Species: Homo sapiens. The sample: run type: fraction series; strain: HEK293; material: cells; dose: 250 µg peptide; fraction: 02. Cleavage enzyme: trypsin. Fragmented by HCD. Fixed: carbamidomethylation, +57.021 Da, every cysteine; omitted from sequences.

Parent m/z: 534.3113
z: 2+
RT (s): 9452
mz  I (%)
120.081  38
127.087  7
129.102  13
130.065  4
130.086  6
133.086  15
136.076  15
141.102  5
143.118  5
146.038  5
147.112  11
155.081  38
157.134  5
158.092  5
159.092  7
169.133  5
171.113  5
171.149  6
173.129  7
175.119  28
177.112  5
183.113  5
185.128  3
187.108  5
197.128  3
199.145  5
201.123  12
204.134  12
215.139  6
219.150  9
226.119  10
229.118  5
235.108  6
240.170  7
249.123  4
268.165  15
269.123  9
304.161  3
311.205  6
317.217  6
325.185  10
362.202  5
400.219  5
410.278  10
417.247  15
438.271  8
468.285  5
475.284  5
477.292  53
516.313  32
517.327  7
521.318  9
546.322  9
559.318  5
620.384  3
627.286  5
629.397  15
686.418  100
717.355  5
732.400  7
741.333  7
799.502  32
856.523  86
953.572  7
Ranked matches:
#1 (carb)-APGLGLVLER [near certain]
Mods: carbamylation on the N-terminus | Elemental formula: C47H82N14O14 | Calculated mass: 1066.6135 Da | Mass error: -5.1 ppm | Explained intensity: 60% | Backbone bonds with an ion: 9 of 9 | Protein: Pseudouridylate synthase 1 homolog (PUS1, Q9Y606) | Organism: Homo sapiens | Measured neutral mass: 1066.608 Da
Fragment annotation: y1 (175.119), y2 (304.161), y3 (417.247), y4 (516.313), y5 (629.397), y6 (686.418), y7 (799.502), y8 (856.523), y9 (953.572), y9^2 (477.292), b3 (269.123), y1-17 (158.092), y3-17 (400.219), y9-18^2 (468.285), internal PG-28 (127.087), internal GL-28 (143.118), internal PG (155.081), internal GL (171.113), internal PGL (268.165), internal PGLG (325.185), internal PGLGL (438.271)